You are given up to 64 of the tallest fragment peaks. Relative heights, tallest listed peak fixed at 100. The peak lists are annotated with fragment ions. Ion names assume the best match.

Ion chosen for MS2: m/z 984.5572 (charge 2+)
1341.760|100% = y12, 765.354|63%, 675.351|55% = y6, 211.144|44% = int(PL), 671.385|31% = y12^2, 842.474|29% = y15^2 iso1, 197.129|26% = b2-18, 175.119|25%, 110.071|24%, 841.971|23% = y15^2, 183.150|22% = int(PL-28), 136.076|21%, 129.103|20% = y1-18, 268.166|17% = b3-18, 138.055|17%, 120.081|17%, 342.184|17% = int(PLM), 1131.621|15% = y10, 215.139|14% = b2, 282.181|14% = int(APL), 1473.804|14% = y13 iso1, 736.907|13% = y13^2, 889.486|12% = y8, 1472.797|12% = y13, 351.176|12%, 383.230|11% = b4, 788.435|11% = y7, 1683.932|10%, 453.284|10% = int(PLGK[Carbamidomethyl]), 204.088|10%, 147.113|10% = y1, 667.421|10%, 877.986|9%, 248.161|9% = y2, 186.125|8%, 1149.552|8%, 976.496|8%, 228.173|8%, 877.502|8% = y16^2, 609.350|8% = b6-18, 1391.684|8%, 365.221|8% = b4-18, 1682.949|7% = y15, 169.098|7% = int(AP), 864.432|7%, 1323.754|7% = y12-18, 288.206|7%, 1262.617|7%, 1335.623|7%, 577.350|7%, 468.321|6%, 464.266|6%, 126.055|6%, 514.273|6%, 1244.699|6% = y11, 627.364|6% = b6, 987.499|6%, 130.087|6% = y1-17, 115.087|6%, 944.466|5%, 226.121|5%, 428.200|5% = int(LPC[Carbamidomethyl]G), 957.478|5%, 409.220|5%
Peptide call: ITAPLMPLGK[Carbamidomethyl]TLPC[Carbamidomethyl]GLTK 75%
Observed mass: 1967.100 Da

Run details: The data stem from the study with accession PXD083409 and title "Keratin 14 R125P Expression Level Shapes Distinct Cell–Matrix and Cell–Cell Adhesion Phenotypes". Taxonomy: Homo sapiens. Recorded for this sample: material: integrin adhesion complexes from keratinocytes; time: 72 h culture; extract: DTBP-crosslinked integrin adhesion complex isolation, in-gel trypsin digestion. Proteins were subjected to digestion with trypsin. Instrument for these spectra: Q Exactive HF.